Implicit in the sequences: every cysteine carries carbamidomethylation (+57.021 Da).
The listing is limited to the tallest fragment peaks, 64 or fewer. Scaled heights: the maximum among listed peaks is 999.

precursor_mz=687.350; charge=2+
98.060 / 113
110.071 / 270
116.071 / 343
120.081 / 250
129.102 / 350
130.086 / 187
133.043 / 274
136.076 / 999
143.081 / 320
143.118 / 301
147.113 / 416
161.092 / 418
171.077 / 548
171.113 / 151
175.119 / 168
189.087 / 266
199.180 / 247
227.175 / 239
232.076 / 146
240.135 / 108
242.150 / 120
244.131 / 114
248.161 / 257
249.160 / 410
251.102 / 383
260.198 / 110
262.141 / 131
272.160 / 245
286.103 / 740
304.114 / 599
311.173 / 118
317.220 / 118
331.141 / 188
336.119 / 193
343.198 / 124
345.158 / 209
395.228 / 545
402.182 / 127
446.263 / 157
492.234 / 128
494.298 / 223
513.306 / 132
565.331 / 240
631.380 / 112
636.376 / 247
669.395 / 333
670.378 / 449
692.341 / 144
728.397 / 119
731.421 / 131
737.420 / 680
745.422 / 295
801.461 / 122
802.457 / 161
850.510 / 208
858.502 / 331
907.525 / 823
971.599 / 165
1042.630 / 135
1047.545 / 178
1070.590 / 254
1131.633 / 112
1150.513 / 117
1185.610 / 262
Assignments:
120.081: Imm-F
129.102: y1-18
130.086: y1-17
136.076: Imm-Y
143.081: int AA
143.118: int GL-28
147.113: y1
161.092: a2
171.077: b2-18
171.113: int GL
189.087: b2
242.150: int AAV
244.131: int TAA
248.161: y2
272.160: int GLT
286.103: b3-18
304.114: b3
336.119: int DYG
343.198: int GLTA
395.228: y3
494.298: y4
565.331: y5
636.376: y6
737.420: y7
850.510: y8
907.525: y9
1070.590: y10
1185.610: y11
Likeliest peptide: STDYGLTAAVFTK (near certain)
Chemical formula: C62H96N14O21 | Monoisotopic mass: 1372.6874 Da | Intensity explained: 59% | Taxon: Homo sapiens | Measured neutral mass: 1372.685 Da | Order not fixed by the main ion series: S1-T2

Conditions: The specimen is from Homo sapiens. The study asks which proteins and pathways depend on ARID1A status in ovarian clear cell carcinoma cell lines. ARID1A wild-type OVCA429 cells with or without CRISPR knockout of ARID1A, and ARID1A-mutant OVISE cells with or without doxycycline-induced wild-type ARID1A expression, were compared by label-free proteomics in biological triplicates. Conditions of this sample: strain: OVISE; material: cultured cells; genotype: ARID1A mutant with tet-inducible wild-type ARID1A; treatment: doxycycline (ARID1A induction); dose: 1 µg/ml; time: 96 h; medium: RPMI 1640 with 10% fetal calf serum. The method of fragmentation was HCD.